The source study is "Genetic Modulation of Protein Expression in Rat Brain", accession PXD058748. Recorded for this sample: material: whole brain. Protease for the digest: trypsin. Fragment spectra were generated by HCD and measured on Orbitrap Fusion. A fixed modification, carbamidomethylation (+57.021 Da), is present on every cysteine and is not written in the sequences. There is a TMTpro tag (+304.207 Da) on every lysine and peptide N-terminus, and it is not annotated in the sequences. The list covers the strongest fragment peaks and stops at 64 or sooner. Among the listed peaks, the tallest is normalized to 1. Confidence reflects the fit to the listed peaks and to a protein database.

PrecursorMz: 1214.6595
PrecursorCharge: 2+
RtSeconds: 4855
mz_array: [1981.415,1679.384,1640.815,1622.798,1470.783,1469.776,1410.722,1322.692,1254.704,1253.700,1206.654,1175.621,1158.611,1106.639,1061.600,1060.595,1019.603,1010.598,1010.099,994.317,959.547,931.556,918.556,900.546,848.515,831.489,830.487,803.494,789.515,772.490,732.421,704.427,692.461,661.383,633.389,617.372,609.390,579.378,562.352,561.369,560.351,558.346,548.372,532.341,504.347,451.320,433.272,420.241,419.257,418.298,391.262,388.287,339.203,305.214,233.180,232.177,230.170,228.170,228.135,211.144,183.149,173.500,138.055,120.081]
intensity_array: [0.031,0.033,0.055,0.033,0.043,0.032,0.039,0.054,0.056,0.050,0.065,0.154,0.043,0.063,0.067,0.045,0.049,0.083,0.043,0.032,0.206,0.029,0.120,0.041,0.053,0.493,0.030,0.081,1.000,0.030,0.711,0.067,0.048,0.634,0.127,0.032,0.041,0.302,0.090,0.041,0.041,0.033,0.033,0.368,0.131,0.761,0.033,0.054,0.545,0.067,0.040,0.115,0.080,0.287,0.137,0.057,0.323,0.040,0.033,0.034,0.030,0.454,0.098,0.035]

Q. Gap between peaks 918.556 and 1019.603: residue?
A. Subtraction gives 101.047, which matches the residue mass of threonine (T) (101.048).

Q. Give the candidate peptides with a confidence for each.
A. NLEAVQTDFSTEPLQK
Confidence in the match: very high

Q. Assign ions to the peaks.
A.
ion	m/z
imm. F	120.081
int(PL-CO)	183.149
int(PL)	211.144
int(VQ)	228.135
intact tag	305.214
int(PLQ)	339.203
a1	391.262
b1	419.257
y1	451.320
a2	504.347
b2	532.341
y2-H2O	561.369
y2-NH3	562.352
y2	579.378
a3	633.389
b3	661.383
y3	692.461
a4	704.427
b4	732.421
y4-NH3	772.490
y4	789.515
a5	803.494
b5	831.489
y5-H2O	900.546
y5	918.556
a6	931.556
b6	959.547
y6	1019.603
b7	1060.595
y7	1106.639
b8	1175.621
y8	1253.700
y8 M+1	1254.704
b9	1322.692
y10	1469.776
y10 M+1	1470.783
b12-NH3	1622.798

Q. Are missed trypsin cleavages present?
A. No site was missed.